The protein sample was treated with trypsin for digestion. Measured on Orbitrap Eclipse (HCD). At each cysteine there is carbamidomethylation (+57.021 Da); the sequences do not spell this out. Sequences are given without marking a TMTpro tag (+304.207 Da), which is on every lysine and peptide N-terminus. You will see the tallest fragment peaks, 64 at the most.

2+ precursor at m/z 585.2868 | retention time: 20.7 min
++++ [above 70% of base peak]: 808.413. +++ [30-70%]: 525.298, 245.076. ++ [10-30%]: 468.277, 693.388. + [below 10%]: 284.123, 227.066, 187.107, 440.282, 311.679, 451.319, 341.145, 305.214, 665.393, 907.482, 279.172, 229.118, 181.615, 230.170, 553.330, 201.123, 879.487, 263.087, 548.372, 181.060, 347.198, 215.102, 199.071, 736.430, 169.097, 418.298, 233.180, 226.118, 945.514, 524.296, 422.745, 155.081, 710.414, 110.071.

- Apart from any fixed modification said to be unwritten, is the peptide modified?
  Negative.

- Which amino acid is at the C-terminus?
  Aspartate (D)

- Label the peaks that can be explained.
  y(2) +ED (263.087), b(1) +Y (468.277), b(2) +G (525.298), b(4) +PA (693.388), b(5) +D (808.413), b(6) +V (907.482), y(2)-H2O (245.076), a(1) (440.282), a(4) (665.393), a(6) (879.487), int GP (155.081), int PA (169.097), int DV-CO (187.107), int VE-CO (201.123), int DV (215.102), int GPA (226.118), int VE (229.118), int PAD (284.123), int GPAD (341.145), cleaved tag (305.214)

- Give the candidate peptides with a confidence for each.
  YGPADVED
Chance of being right: 98%
Also possible: none